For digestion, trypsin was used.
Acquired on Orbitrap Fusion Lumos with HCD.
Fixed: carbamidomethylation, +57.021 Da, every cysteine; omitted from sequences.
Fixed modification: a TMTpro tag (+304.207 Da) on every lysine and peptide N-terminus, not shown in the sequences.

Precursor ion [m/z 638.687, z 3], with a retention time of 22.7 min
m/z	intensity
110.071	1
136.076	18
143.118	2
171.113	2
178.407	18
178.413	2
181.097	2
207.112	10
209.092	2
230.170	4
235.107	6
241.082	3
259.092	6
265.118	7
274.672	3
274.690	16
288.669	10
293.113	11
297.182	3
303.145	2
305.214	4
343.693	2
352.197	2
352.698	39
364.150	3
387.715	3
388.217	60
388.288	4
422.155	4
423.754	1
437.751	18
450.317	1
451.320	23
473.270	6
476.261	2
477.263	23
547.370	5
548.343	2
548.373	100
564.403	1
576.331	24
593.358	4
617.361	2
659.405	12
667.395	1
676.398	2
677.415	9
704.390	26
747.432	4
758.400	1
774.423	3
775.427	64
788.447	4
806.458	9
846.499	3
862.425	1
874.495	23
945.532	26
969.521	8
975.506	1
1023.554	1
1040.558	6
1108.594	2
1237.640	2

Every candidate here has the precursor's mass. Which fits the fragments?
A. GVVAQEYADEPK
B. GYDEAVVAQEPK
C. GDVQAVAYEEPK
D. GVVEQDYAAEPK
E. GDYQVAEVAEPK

GDVQAVAYEEPK, labeled C. b and y ions that find a matching peak: 5 for A, 5 for B, 15 for C, 5 for D and 6 for E.

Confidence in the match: 0.99
Ion assignments:
- imm Y, 136.076
- internal AV-CO, 143.118
- internal AV, 171.113
- internal AY-CO, 207.112
- internal AY, 235.107
- internal EE-H2O, 241.082
- internal EE, 259.092
- internal YE-CO, 265.118
- y2(2+), 274.690
- internal YE, 293.113
- tag ion, 305.214
- internal AYE, 364.150
- internal YEE, 422.155
- y1, 451.320
- y5-H2O(2+), 476.261
- b2, 477.263
- y2, 548.373
- b3, 576.331
- y3-H2O, 659.405
- a4, 676.398
- y3, 677.415
- b4, 704.390
- a5, 747.432
- b5-NH3, 758.400
- b5, 775.427
- y4-H2O, 788.447
- y4, 806.458
- a6, 846.499
- b6, 874.495
- b7, 945.532
- y5, 969.521
- y6, 1040.558
- b8, 1108.594
- b9, 1237.640